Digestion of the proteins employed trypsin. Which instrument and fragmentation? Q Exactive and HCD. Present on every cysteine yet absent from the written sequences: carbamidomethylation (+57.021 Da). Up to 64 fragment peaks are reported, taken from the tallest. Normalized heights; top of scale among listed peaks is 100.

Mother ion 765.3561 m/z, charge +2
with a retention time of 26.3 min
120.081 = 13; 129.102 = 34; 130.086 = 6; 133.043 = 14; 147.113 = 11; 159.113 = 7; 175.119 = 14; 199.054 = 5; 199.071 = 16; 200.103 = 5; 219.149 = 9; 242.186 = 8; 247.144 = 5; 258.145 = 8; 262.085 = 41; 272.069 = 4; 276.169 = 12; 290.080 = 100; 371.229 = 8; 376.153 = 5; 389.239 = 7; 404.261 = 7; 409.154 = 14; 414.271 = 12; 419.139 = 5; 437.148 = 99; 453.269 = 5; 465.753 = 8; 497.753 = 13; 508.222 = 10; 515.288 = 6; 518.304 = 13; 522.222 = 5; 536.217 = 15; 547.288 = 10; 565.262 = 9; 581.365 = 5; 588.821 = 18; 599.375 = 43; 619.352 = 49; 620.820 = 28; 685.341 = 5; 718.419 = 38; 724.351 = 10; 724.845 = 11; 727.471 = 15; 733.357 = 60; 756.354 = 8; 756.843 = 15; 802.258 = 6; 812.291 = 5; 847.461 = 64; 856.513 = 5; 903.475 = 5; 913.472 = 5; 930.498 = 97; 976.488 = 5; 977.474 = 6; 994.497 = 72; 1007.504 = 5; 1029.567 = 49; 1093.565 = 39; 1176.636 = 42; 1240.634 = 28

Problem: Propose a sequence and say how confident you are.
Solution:
#1 CEFVM[+15.9949]EVTNKTR [99%]

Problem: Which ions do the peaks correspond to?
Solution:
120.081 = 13 imm. F; 129.102 = 34 none; 130.086 = 6 none; 133.043 = 14 a1; 147.113 = 11 none; 159.113 = 7 none; 175.119 = 14 y1; 199.054 = 5 none; 199.071 = 16 none; 200.103 = 5 none; 219.149 = 9 internal FV-CO; 242.186 = 8 none; 247.144 = 5 internal FV; 258.145 = 8 none; 262.085 = 41 a2; 272.069 = 4 b2-H2O; 276.169 = 12 y2; 290.080 = 100 b2; 371.229 = 8 none; 376.153 = 5 internal VM[+15.9949]E; 389.239 = 7 none; 404.261 = 7 y3; 409.154 = 14 a3; 414.271 = 12 none; 419.139 = 5 b3-H2O; 437.148 = 99 b3; 453.269 = 5 none; 465.753 = 8 y8-CH4SO++; 497.753 = 13 y8++; 508.222 = 10 a4; 515.288 = 6 y9-CH4SO++; 518.304 = 13 y4; 522.222 = 5 none; 536.217 = 15 b4; 547.288 = 10 y9++; 565.262 = 9 none; 581.365 = 5 none; 588.821 = 18 y10-CH4SO++; 599.375 = 43 none; 619.352 = 49 y5; 620.820 = 28 y10++; 685.341 = 5 y11++; 718.419 = 38 y6; 724.351 = 10 none; 724.845 = 11 none; 727.471 = 15 none; 733.357 = 60 prec-CH4SO++; 756.354 = 8 prec-H2O++; 756.843 = 15 prec-NH3++; 802.258 = 6 none; 812.291 = 5 b6; 847.461 = 64 y7; 856.513 = 5 none; 903.475 = 5 none; 913.472 = 5 none; 930.498 = 97 y8-CH4SO; 976.488 = 5 y8-H2O; 977.474 = 6 y8-NH3; 994.497 = 72 y8; 1007.504 = 5 none; 1029.567 = 49 y9-CH4SO; 1093.565 = 39 y9; 1176.636 = 42 y10-CH4SO; 1240.634 = 28 y10

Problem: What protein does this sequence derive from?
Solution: UTP--glucose-1-phosphate uridylyltransferase (UGP2, Q16851), residues 276 to 287.

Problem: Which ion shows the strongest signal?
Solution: That's b2 at m/z 290.080, in other words the first 2 residues (CE), charge 1+.